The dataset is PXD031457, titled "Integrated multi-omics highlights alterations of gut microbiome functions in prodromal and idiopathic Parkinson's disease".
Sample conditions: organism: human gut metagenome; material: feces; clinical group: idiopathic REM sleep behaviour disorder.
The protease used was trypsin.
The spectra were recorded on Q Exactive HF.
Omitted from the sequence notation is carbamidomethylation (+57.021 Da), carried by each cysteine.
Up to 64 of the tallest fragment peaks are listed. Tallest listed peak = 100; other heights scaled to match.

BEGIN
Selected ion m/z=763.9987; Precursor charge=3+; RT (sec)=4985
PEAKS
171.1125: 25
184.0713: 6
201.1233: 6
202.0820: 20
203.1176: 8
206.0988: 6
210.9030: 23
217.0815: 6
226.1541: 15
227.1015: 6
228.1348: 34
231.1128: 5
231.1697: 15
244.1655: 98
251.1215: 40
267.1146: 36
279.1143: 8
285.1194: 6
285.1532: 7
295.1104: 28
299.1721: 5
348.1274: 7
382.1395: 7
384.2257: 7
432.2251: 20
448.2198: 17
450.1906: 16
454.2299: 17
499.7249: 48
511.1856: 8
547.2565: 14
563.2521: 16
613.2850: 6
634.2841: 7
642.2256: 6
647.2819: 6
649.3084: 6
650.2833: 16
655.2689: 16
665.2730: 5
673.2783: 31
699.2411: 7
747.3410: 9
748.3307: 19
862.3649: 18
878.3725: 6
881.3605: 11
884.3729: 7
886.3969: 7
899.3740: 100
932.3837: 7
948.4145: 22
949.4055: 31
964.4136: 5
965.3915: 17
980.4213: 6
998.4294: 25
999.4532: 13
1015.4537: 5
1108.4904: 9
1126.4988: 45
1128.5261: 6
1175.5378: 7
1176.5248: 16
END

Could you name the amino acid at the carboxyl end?
K, that is, lysine.

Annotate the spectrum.
244.1655 (y2); 432.2251 (y4); 547.2565 (y5); 634.2841 (y6); 748.3307 (y7); 862.3649 (y8); 949.4055 (y9); 1176.5248 (y12); 998.4294 (y20 2+); 295.1104 (b2); 382.1395 (b3); 511.1856 (b4); 642.2256 (b5); 699.2411 (b6); 226.1541 (y2-H2O); 932.3837 (y9-NH3); 231.1128 (b2-CH4SO); 267.1146 (a2); 228.1348 (int. GGL); 285.1532 (int. GLN)

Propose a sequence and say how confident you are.
M(+15.99)FSEMGLNSTGGLSNNSN(+0.98)GMPK
Confidence: 98%

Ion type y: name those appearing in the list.
y2, y4, y5, y6, y7, y8, y9, y12 and y20.

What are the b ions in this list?
b2, b3, b4, b5 and b6.